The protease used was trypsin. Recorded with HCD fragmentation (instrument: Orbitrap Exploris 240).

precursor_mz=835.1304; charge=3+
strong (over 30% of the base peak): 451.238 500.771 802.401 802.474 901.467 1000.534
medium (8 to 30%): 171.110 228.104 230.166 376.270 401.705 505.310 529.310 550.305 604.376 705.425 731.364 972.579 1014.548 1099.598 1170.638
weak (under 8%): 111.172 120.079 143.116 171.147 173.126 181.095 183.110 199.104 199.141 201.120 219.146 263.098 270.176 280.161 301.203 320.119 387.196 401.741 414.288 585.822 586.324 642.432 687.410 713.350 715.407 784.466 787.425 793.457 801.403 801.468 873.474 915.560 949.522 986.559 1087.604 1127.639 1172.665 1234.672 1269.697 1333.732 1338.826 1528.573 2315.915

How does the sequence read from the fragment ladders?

The precursor appears at m/z 835.1304 with charge 3+; its neutral mass is 2502.369 Da.

For the y series, read from the C-terminus and start from water plus a proton (19.018):
y1 376.270: +357.252 = K(+229.16)
y2 505.310: +129.040 = E
y3 604.376: +99.066 = V
y4 705.425: +101.049 = T
y5 802.474: +97.049 = P
y6 915.560: +113.086 = L/I
y7 972.579: +57.019 = G
y8 1087.604: +115.025 = a gap consistent with D
y9 1234.672: +147.068 = F
y10 1333.732: +99.060 = V
What remains between the final y ion and the whole peptide (MH+)? 1169.64 = an unresolved gap

Stepping through the b ions from the N-terminus, beginning from a proton (1.007):
b1 301.203: +300.196 = A with the terminal +229.16
b2 414.288: +113.085 = L/I
b3 529.310: +115.022 = D
b5 731.364: +202.054 = maybe D + S; order not shown
b6 802.401: +71.037 = A
b7 901.467: +99.066 = V
b8 1000.534: +99.067 = V
b9 1099.598: +99.064 = V
b10 1170.638: +71.040 = A
b11 1269.697: +99.059 = V

Putting the steps together: (+229.16)-ALD<202.054>AVVVAVF<115.025>GLPTVEK(+229.16). This is not a full sequence. Each L may be isoleucine.

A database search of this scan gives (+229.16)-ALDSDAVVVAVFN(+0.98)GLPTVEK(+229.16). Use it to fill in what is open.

SD weighs 202.059, for the gap of 202.054.
N(+0.98) weighs 115.027, for the gap of 115.025.
Whole peptide: calculated 2502.399 Da, measured 2502.369.

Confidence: secure
Fragment matches: 901.467 = b7, 802.474 = y5, 802.401 = b6, 1000.534 = b8, 731.364 = b5, 505.310 = y2, 376.270 = y1, 604.376 = y3, 230.166 = cleaved tag, 705.425 = y4, 1099.598 = b9, 1170.638 = b10, 972.579 = y7, 529.310 = b3, 171.110 = int(AV), 120.079 = Imm-F, 873.474 = a7, 143.116 = int(AV-CO), 320.119 = int(FN(+0.98)G), 199.141 = int(VV), 401.741 = y5^2, 270.176 = int(AVV), 1234.672 = y9, 1087.604 = y8, 181.095 = int(PT-H2O), 263.098 = int(FN(+0.98)), 199.104 = int(PT), 784.466 = y5-H2O, 915.560 = y6, 171.147 = int(VV-CO), 1333.732 = y10, 414.288 = b2, 1269.697 = b11, 687.410 = y4-H2O, 201.120 = int(TV), 173.126 = int(TV-CO), 713.350 = b5-H2O, 183.110 = int(TV-H2O), 301.203 = b1